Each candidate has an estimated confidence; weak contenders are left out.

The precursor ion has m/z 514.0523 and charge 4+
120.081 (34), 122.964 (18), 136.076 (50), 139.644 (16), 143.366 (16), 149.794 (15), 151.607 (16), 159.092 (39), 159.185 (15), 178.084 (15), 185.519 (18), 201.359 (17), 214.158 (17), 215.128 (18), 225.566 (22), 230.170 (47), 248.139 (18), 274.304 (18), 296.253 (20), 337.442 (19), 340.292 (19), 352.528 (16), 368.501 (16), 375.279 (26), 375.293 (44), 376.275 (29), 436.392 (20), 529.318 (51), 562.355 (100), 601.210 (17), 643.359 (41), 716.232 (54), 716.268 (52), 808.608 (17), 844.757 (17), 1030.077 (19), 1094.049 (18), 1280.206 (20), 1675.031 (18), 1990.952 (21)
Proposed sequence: (tmt)-LADNLAYLQFIWK(tmt) 0.90
Theoretical neutral mass: 2052.1814 Da
Bond coverage: 4 of 12
Neutral mass: 2052.180 Da
Order not fixed by the main ion series: L1-D3, L5-I11
Fragment ions:
376.275,y1
562.355,y2
529.318,b3
643.359,b4
120.081,Imm-F
136.076,Imm-Y
159.092,Imm-W
230.170,whole tag

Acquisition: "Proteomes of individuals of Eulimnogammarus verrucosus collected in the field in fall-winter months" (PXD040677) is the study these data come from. Sample conditions: organism: Eulimnogammarus verrucosus; material: whole body; setting: lake littoral, field collected. The digest was prepared with trypsin. Acquisition was done on Q Exactive HF. Where isotope peaks gave a fragment's charge, it was converted to its singly charged m/z.